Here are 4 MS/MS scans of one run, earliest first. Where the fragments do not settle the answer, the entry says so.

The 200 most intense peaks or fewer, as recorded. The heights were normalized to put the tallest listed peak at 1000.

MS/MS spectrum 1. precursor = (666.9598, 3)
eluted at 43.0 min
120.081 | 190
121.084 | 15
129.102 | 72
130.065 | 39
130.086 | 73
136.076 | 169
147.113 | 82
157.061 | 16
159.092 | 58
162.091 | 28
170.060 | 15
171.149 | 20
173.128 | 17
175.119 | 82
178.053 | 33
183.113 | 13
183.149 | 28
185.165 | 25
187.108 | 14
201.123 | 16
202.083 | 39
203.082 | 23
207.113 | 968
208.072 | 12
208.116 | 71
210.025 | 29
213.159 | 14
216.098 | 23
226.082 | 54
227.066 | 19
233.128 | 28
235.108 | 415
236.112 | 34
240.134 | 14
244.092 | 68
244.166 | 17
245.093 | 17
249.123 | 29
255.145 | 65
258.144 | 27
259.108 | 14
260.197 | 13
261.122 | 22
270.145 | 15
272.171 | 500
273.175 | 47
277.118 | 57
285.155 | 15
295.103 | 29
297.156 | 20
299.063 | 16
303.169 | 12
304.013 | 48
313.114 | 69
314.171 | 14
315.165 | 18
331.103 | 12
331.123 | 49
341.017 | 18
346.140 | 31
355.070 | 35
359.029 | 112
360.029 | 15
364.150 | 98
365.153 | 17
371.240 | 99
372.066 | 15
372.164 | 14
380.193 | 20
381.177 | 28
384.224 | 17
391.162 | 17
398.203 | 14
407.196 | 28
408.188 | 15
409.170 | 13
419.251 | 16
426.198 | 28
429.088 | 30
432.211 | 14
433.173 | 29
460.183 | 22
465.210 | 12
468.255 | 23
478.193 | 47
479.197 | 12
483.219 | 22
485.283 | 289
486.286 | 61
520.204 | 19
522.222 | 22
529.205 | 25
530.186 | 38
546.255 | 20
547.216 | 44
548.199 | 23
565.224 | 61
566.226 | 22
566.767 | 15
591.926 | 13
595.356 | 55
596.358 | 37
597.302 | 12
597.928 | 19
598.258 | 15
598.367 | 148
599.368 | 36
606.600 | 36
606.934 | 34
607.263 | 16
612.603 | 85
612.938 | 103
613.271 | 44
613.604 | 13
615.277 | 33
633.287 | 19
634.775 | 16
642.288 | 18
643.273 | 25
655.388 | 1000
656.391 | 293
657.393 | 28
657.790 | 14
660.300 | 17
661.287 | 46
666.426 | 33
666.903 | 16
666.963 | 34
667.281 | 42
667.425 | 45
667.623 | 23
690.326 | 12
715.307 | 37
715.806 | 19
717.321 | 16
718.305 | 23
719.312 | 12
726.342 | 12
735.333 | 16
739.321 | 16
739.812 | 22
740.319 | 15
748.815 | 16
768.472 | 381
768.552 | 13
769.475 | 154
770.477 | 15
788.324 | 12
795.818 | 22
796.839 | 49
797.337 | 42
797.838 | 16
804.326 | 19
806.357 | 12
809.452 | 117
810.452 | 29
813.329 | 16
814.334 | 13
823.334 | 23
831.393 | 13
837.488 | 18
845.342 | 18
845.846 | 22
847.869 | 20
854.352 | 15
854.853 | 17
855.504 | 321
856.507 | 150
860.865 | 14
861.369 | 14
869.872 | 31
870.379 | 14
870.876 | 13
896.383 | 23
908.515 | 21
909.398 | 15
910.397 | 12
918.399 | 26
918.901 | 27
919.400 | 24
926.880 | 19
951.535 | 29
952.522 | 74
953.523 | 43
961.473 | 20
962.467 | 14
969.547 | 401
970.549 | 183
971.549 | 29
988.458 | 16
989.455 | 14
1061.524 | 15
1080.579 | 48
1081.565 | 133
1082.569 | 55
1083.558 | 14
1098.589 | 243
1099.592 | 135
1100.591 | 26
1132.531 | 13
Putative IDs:
#1 YPIEHGIITNWDDMEK, carrying a potassium ion in place of a proton (+37.956 Da) at an undetermined site | 0.30
Observed mass: 1997.858 Da
Peak identities:
129.102,y1-H2O
130.086,y1-NH3
136.076,immonium Y
147.113,y1
159.092,immonium W
233.128,a2
258.144,y2-H2O
261.122,b2
407.196,y3
460.183,y7-H2O++
522.222,y4
612.603,y15+++
612.938,y15+++ iso1
613.271,y15+++ iso2
613.604,y15+++ iso3
661.287,prec-NH3+++
666.963,prec+++
739.321,b12++
788.324,b13-NH3++
796.839,b13++
797.337,b13++ iso1
797.838,b13++ iso2
804.326,y13-H2O++
813.329,y13++
823.334,y6
860.865,y14-H2O++
861.369,y14-H2O++ iso1
869.872,y14++
870.379,y14++ iso1
870.876,y14++ iso2
909.398,y15-H2O++
918.399,y15++
918.901,y15++ iso1
919.400,y15++ iso2
926.880,b15++

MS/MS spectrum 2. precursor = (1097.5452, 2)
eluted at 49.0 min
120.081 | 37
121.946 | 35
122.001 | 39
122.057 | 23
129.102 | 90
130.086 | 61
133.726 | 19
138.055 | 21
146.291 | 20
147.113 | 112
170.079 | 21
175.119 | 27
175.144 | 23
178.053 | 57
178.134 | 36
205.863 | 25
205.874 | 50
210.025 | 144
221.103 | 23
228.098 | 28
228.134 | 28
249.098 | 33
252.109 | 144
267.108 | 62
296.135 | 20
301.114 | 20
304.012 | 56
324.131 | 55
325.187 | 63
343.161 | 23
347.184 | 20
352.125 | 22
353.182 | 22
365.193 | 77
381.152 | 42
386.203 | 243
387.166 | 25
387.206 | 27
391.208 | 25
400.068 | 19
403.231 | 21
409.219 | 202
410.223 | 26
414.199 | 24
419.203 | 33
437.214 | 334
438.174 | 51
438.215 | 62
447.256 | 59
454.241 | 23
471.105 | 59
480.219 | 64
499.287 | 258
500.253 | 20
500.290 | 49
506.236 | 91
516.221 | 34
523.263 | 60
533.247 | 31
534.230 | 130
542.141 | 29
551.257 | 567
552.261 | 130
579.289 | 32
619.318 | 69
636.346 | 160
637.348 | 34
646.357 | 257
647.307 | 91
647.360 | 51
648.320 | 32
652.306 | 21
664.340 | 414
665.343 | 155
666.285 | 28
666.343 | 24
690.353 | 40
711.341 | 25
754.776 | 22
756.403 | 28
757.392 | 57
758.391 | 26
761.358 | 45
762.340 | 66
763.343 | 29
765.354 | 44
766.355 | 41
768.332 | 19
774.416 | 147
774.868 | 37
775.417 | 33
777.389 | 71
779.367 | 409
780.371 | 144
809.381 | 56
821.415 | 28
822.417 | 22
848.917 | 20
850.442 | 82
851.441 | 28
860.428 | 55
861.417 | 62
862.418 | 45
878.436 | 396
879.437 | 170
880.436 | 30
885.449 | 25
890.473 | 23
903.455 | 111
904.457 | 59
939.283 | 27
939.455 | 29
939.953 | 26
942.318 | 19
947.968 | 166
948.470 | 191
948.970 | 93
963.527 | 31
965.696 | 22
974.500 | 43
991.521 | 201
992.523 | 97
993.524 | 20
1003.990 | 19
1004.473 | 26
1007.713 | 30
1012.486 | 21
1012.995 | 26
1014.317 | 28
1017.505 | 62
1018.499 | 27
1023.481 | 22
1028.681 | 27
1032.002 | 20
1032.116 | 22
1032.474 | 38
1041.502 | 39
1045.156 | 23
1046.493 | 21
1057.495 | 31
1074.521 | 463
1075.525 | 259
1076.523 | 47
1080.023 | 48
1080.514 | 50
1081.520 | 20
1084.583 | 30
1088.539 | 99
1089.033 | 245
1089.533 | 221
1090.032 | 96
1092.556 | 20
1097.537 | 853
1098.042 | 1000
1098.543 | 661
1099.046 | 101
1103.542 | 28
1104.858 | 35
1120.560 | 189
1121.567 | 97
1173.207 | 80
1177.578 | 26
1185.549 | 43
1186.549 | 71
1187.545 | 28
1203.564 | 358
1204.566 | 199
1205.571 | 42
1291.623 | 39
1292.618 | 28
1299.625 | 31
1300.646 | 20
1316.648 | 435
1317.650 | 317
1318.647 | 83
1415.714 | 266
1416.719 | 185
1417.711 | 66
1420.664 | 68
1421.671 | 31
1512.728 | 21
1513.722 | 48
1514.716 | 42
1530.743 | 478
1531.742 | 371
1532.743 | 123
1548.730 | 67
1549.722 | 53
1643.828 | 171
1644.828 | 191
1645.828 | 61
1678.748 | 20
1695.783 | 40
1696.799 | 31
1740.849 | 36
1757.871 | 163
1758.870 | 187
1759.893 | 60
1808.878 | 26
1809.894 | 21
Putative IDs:
#1 LGEHNIDVLEGNEQFIN[Ammonia-loss]AAK | 0.70
Observed mass: 2193.076 Da
Peak identities:
120.081,immonium F
129.102,y1-H2O
130.086,y1-NH3
147.113,y1
228.134,internal-NI
249.098,internal-EH-H2O
252.109,internal-HN
267.108,internal-EH
301.114,internal-EGN
324.131,internal-GEH
343.161,internal-NID
353.182,internal-IN[Ammonia-loss]AA
365.193,internal-HNI
381.152,internal-EHN
386.203,y4
387.206,y4 iso1
409.219,a4
410.223,a4 iso1
414.199,internal-LEGN
419.203,b4-H2O
437.214,b4
438.174,internal-GEHN
438.215,b4 iso1
480.219,internal-HNID
499.287,y5
500.290,y5 iso1
523.263,a5
533.247,b5-H2O
534.230,b5-NH3
551.257,b5
552.261,b5 iso1
636.346,a6
637.348,a6 iso1
646.357,y6
647.360,y6 iso1
664.340,b6
665.343,b6 iso1
666.343,b6 iso2
757.392,y7-NH3
758.391,y7-NH3 iso1
761.358,b7-H2O
762.340,b7-NH3
763.343,b7-NH3 iso1
774.416,y7
774.868,b14++
775.417,y7 iso1
779.367,b7
780.371,b7 iso1
850.442,a8
851.441,a8 iso1
860.428,b8-H2O
861.417,b8-NH3
862.418,b8-NH3 iso1
878.436,b8
879.437,b8 iso1
880.436,b8 iso2
885.449,y8-H2O
903.455,y8
904.457,y8 iso1
939.455,y17-NH3++
939.953,y17-NH3++ iso1
947.968,y17++
948.470,y17++ iso1
948.970,y17++ iso2
963.527,a9
974.500,b9-NH3
991.521,b9
992.523,b9 iso1
993.524,b9 iso2
1012.486,y18++
1012.995,y18++ iso1
1017.505,y9
1032.002,y19-H2O++
1057.495,y10-NH3
1074.521,y10
1075.525,y10 iso1
1076.523,y10 iso2
1088.539,prec-H2O++
1089.033,prec-NH3++
1089.533,prec-NH3++ iso1
1090.032,prec-NH3++ iso2
1097.537,prec++
1098.042,prec++ iso1
1098.543,prec++ iso2
1099.046,prec++ iso3
1103.542,b10-NH3
1120.560,b10
1121.567,b10 iso1
1177.578,b11
1185.549,y11-H2O
1203.564,y11
1204.566,y11 iso1
1205.571,y11 iso2
1291.623,b12
1292.618,b12 iso1
1299.625,y12-NH3
1316.648,y12
1317.650,y12 iso1
1318.647,y12 iso2
1415.714,y13
1416.719,y13 iso1
1417.711,y13 iso2
1420.664,b13
1421.671,b13 iso1
1512.728,y14-H2O
1513.722,y14-NH3
1514.716,y14-NH3 iso1
1530.743,y14
1531.742,y14 iso1
1532.743,y14 iso2
1548.730,b14
1549.722,b14 iso1
1643.828,y15
1644.828,y15 iso1
1645.828,y15 iso2
1695.783,b15
1696.799,b15 iso1
1740.849,y16-NH3
1757.871,y16
1758.870,y16 iso1
1808.878,b16
1809.894,b16 iso1

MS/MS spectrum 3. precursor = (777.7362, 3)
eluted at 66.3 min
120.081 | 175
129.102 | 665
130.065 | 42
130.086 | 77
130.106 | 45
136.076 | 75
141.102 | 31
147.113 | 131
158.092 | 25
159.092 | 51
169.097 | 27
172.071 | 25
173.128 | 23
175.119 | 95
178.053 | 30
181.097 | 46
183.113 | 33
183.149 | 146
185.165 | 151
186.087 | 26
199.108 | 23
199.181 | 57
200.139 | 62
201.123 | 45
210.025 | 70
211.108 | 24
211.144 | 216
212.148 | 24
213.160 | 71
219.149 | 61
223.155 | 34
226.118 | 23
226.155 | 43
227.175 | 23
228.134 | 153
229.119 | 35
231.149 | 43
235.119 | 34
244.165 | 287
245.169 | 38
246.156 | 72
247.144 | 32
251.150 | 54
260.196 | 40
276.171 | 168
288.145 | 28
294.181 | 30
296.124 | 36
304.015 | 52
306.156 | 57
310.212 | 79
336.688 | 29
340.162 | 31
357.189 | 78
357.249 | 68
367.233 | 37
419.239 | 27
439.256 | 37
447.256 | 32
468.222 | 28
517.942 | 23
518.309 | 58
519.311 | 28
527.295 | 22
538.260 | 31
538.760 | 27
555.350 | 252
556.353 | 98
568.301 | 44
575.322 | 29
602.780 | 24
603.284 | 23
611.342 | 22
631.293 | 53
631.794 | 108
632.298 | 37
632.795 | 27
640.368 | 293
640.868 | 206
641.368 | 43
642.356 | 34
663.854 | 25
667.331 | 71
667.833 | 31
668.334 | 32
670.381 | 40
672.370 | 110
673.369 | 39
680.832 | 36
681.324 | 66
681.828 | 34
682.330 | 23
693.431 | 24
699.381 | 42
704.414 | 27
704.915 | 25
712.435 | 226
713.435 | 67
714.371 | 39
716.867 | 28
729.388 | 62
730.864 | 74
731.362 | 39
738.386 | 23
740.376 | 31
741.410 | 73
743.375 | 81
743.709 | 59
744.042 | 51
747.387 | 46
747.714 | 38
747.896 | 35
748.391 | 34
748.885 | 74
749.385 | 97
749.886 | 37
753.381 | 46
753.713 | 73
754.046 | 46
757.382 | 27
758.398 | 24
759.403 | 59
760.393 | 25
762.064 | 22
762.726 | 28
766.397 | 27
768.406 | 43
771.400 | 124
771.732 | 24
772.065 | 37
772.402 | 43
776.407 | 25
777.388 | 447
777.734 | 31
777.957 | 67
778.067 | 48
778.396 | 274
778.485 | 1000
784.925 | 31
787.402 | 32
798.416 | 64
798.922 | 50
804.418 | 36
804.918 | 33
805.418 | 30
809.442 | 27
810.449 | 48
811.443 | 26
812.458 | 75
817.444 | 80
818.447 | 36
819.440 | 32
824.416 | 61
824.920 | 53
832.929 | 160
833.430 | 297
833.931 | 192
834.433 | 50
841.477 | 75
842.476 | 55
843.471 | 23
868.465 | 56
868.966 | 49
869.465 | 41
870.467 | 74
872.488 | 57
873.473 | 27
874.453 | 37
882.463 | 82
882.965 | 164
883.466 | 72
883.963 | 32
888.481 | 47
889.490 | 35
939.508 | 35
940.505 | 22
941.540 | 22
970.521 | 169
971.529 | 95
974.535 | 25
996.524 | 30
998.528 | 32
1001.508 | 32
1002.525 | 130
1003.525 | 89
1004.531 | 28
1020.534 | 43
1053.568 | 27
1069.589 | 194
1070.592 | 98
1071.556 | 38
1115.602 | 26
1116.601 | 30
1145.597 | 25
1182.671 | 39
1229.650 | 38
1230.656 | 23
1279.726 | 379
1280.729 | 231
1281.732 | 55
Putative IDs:
#1 LLSRPQDVLEGVVLSPSLEAR with an iron(III) ion in place of three protons (+52.911 Da); the site is not settled | 0.40
Observed mass: 2330.187 Da
Peak identities:
158.092,y1-NH3
175.119,y1
199.181,a2
227.175,b2
246.156,y2
336.688,y6++
357.189,y3-H2O
575.322,y5
602.780,b10++
603.284,b10++ iso1
631.293,b11++
672.370,y6
673.369,y6 iso1
680.832,b12++
759.403,y7
772.065,prec-NH3+++
772.402,prec-NH3+++ iso1
777.734,prec+++
778.067,prec+++ iso1
810.449,b7
872.488,y8

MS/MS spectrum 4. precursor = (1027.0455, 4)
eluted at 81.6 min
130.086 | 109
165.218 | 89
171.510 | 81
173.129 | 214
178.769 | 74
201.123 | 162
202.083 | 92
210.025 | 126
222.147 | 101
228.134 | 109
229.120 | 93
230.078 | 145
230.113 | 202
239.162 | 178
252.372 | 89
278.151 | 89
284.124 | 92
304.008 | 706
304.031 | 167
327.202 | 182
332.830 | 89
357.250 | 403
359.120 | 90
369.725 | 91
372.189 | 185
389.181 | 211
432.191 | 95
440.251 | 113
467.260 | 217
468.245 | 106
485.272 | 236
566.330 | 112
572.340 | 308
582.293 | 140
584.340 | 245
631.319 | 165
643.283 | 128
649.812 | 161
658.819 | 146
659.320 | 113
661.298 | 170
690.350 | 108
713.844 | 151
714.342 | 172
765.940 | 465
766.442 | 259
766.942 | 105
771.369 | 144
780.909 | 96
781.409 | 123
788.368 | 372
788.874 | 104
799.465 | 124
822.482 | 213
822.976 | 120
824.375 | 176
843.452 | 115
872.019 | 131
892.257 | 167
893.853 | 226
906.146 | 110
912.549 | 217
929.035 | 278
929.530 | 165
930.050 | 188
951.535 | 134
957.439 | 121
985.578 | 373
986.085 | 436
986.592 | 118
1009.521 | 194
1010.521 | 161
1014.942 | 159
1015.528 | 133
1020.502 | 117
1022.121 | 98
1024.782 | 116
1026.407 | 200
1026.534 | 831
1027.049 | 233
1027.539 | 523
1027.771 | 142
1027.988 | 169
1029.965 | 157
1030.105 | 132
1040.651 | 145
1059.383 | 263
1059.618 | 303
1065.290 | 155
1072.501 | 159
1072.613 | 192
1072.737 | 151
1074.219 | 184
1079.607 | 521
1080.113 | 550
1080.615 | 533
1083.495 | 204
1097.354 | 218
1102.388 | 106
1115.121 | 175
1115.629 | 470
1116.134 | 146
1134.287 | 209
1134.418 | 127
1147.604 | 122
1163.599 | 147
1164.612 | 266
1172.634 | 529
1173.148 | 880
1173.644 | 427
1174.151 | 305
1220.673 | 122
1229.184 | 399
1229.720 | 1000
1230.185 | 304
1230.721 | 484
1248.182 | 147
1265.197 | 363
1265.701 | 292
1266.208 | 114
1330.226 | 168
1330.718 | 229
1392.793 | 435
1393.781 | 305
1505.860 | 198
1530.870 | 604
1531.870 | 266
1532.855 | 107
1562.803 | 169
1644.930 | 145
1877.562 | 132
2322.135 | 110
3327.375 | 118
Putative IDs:
#1 TVGNIVTGTDEQTQMAIDAGMLNVLPQLLQHNKPSIQK as its M+2 isotope | 0.90
PTMs: none; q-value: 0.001; Protein: Importin subunit alpha-8 (KPNA7, A9QM74); Observed mass: 4104.153 Da (M+2 peak)
Peak identities:
130.086,y1-NH3
173.129,a2
201.123,b2
327.202,internal-NIV
372.189,b4
432.191,internal-TQMA
467.260,b5-H2O
468.245,b5-NH3
485.272,b5
566.330,b6-H2O
572.340,y5
584.340,b6
765.940,y13++
766.442,y13++ iso1
766.942,y13++ iso2
822.482,y14++
843.452,b9
872.019,y15++
929.035,y16++
929.530,y16++ iso1
951.535,y8
985.578,y17++
986.085,y17++ iso1
986.592,y17++ iso2
1026.534,prec++++
1115.121,y20++
1115.629,y20++ iso1
1116.134,y20++ iso2
1172.634,y21++
1220.673,y22-NH3++
1229.184,y22++
1330.226,y24++
1330.718,y24++ iso1
1530.870,y13
1531.870,y13 iso1

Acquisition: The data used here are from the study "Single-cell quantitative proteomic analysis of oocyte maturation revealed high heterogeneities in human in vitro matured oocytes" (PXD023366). This one is from Homo sapiens. Single oocytes lysed in RapiGest, reduced with DTT, alkylated with iodoacetamide, digested with trypsin, desalted on StageTips; label-free LC-MS/MS on a Q Exactive HF. The sample: material: oocyte (single cell); time: metaphase II; treatment: in vitro maturation. Protease used: trypsin. MS instrument: Q Exactive HF | fragmentation: HCD.